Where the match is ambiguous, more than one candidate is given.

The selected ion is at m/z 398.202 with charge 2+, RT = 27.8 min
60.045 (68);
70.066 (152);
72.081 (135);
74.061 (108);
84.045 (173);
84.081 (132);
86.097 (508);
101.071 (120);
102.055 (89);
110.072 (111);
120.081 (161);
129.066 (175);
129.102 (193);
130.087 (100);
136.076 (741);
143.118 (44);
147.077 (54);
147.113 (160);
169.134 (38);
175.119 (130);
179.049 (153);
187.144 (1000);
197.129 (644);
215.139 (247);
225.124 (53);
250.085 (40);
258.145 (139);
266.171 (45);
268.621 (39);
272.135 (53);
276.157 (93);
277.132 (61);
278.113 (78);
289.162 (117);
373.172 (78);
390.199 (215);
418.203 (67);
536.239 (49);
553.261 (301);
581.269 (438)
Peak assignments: y1+ at 147.113 | y5+ at 581.269 | b2+ at 215.139 | y1-H2O+ at 129.102 | y1-NH3+ at 130.087 | b2-H2O+ at 197.129 | a1+ at 74.061 | a2+ at 187.144 | imm. S at 60.045 | imm. E-H2O at 84.045 | imm. K-NH3 at 84.081 | imm. L/I at 86.097 | imm. E at 102.055
Top candidate: TLMESSK
Estimated probability: 40%
Other possibilities: NKYGGEK (10%)
More than one peptide fits the precursor and some of the fragments.
Precursor neutral mass: 794.389 Da

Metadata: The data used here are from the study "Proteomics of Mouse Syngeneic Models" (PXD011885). The biological material was derived from Mus musculus. The digest was prepared with trypsin. These are HCD spectra acquired on Q Exactive.